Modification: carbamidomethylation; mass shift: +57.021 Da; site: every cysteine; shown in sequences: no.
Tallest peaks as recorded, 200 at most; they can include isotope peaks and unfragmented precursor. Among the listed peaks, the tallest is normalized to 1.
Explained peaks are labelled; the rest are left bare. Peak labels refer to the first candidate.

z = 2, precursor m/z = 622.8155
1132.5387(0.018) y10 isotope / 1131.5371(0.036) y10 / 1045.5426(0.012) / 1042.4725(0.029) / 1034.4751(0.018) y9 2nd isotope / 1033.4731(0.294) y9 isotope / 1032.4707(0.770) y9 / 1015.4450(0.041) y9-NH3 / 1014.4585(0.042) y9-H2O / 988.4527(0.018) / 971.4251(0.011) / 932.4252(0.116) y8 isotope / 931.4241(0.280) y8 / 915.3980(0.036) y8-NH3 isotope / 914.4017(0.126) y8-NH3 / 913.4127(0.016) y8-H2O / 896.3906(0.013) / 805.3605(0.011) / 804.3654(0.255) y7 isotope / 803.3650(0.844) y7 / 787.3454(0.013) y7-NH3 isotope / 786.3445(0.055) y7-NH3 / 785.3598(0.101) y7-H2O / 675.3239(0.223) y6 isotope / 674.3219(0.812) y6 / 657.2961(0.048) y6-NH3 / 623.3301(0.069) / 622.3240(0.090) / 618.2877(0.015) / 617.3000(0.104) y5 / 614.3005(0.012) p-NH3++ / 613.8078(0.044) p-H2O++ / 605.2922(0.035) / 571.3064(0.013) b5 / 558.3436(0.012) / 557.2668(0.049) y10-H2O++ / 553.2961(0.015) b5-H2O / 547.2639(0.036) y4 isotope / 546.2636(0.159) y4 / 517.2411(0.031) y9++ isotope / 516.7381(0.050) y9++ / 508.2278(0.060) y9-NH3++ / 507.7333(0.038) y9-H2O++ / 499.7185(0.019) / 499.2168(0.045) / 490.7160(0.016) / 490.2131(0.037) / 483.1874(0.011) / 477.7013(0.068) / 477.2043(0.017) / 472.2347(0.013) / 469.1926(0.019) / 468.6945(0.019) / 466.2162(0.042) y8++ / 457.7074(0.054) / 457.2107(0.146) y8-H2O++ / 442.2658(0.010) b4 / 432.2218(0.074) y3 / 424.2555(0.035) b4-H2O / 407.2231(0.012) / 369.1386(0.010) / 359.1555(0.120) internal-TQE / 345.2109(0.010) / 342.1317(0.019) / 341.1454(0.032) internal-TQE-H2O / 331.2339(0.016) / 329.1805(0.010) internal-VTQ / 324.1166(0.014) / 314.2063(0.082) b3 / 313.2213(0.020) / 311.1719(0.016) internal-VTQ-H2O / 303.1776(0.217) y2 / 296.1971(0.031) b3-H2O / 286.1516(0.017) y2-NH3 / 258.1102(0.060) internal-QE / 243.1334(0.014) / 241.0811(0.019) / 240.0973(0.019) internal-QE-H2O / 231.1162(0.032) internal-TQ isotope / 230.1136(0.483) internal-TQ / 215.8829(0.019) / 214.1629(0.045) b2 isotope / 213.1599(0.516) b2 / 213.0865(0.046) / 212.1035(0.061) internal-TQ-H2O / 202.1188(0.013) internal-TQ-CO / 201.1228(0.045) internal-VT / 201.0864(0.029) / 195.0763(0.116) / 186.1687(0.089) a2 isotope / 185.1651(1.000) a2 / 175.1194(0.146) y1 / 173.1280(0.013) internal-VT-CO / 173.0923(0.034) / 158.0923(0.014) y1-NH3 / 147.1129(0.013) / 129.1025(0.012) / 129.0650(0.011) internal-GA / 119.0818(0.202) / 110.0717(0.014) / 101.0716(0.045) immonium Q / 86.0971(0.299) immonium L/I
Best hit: LVTQEGANEQR
Match probability: 0.99
Competing matches: none
Modifications: none; Formula: C50H85N17O20; Theoretical neutral mass: 1243.6157 Da; Intensity explained: 87%; Backbone bonds with an ion: 10 of 10; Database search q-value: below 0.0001; Protein: Band 7 domain-containing protein (FRAAL0512, Q0RTB4); Location: 229-239; Species: Frankia alni; Precursor neutral mass: 1243.616 Da; Residues the ladder does not order: none

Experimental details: Sample: Frankia alni ACN14a. Sample details: strain: ACN14a. Proteolysis: trypsin. Instrument of acquisition: Q Exactive.